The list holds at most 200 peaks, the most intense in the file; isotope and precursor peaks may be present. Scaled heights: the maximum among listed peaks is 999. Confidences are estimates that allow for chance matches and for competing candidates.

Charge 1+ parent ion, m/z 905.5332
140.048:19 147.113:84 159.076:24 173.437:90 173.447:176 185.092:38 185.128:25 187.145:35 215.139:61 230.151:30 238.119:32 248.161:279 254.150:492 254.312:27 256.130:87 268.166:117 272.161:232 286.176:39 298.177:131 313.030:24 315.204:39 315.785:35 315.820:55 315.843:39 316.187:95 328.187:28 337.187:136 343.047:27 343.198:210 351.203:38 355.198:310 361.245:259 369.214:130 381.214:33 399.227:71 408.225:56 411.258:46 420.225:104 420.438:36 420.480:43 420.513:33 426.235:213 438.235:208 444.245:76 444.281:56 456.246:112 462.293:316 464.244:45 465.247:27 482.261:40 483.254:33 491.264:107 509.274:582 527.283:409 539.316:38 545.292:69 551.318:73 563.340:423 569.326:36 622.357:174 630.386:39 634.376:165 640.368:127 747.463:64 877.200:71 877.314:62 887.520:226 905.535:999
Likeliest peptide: ASLATTLTK
Posterior probability: 99%
Next best: none in contention
Chemical formula: C39H72N10O14; Precursor error: +3.3 ppm; Bond coverage: 7 of 8; Protein's organism: Homo sapiens; Precursor neutral mass: 904.526 Da; Order not fixed by the main ion series: A1-S2
Peaks accounted for: [(147.113, "y1"), (159.076, "b2"), (185.128, "internal-LA"), (187.145, "internal-TL-CO"), (215.139, "internal-TL"), (230.151, "y2-H2O"), (248.161, "y2"), (268.166, "internal-LAT-H2O"), (272.161, "b3"), (286.176, "internal-LAT"), (298.177, "internal-TTL-H2O"), (315.204, "a4"), (316.187, "internal-TTL"), (343.198, "b4"), (361.245, "y3"), (426.235, "b5-H2O"), (444.245, "b5"), (444.281, "y4-H2O"), (462.293, "y4"), (527.283, "b6-H2O"), (545.292, "b6"), (563.340, "y5"), (634.376, "y6"), (640.368, "b7-H2O"), (747.463, "y7"), (887.520, "parent-H2O"), (905.535, "parent")]

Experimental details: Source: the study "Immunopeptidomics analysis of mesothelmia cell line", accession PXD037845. Taxon: Homo sapiens. Digestion: none; peptides measured without protease treatment. Source instrument: Orbitrap Fusion.